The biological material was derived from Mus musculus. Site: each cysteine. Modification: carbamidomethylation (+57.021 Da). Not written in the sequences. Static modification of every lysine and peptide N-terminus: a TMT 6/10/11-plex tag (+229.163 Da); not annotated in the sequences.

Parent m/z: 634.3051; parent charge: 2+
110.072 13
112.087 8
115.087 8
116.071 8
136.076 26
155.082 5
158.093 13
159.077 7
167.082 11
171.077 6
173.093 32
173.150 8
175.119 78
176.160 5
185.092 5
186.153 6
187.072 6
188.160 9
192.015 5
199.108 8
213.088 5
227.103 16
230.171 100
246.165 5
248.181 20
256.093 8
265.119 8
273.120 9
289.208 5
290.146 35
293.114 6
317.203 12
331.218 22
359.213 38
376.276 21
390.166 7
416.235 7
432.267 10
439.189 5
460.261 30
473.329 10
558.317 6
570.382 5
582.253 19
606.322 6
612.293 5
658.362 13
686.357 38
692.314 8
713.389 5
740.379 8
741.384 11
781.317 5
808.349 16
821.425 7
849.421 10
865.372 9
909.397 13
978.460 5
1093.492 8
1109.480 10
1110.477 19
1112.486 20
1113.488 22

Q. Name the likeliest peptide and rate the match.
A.
1. Q[Deamidated]TPEYQ[Deamidated]N[Deamidated]R	very strong

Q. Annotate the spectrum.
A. 175.119 = y(1); 290.146 = y(2); 582.253 = y(4); 808.349 = y(6); 909.397 = y(7); 359.213 = b(1); 460.261 = b(2); 686.357 = b(4); 849.421 = b(5); 978.460 = b(6); 1093.492 = b(7); 158.093 = y(1)-NH3; 273.120 = y(2)-NH3; 331.218 = a(1); 432.267 = a(2); 658.362 = a(4); 821.425 = a(5); 199.108 = internal TP; 227.103 = internal PE; 265.119 = internal EY-CO; 293.114 = internal EY; 390.166 = internal PEY; 112.087 = imm. R-NH3; 136.076 = imm. Y; 230.171 = cleaved tag

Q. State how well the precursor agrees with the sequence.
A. The error is +2.0 ppm, given a calculated m/z of 634.3038.

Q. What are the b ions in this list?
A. b1, b2, b4, b5, b6 and b7.

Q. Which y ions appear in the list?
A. y1, y2, y4, y6 and y7.

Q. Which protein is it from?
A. Lysosomal acid phosphatase (Acp2, P24638), residues 171 to 178.